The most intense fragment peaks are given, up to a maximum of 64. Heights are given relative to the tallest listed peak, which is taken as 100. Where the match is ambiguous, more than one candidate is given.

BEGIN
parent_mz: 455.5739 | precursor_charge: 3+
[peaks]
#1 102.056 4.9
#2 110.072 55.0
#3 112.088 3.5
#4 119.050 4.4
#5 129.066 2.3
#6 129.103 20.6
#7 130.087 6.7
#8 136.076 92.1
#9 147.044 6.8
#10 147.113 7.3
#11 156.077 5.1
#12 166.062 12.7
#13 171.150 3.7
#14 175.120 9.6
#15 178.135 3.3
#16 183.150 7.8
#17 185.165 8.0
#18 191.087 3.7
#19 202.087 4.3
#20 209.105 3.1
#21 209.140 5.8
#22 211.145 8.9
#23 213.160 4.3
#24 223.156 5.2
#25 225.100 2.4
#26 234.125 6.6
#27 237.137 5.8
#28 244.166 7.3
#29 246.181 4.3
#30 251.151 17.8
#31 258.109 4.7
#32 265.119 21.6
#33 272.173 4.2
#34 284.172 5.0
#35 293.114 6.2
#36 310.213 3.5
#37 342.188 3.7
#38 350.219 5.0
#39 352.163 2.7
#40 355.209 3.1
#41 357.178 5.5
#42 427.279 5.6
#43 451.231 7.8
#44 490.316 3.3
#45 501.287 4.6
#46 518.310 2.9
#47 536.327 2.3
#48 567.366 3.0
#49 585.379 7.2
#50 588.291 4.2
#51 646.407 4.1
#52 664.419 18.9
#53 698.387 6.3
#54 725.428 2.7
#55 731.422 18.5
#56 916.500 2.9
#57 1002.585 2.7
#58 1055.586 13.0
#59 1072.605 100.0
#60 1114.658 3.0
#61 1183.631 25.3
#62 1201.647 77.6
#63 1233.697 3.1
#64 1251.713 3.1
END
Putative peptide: YEANRPSFKPR
Probability correct: 99%
Elemental formula: C61H93N19O17
Calculated monoisotopic mass: 1363.6997 Da
Mass error: +0.1 ppm
Explained intensity: 53%
Bond coverage: 6 of 10
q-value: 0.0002
Protein's organism: Streptomyces rimosus
Observed mass: 1363.700 Da
Peaks accounted for:
y1: 175.12
y2: 272.17
y6: 731.42
y8(2+): 501.29
y9: 1072.61
y10: 1201.65
b2: 293.11
y9-NH3: 1055.59
y10-H2O: 1183.63
a2: 265.12
int ANR: 342.19
imm E: 102.06
imm R-NH3: 112.09
imm Y: 136.08

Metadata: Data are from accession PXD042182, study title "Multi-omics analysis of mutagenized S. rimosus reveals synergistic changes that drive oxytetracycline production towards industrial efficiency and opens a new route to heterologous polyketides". Sample organism: Streptomyces rimosus subsp. rimosus. The sample: material: cells. The digest was prepared with trypsin. Instrument used: Q Exactive HF. Multiply charged fragments may be listed at their singly charged m/z, since the data were charge-deconvoluted.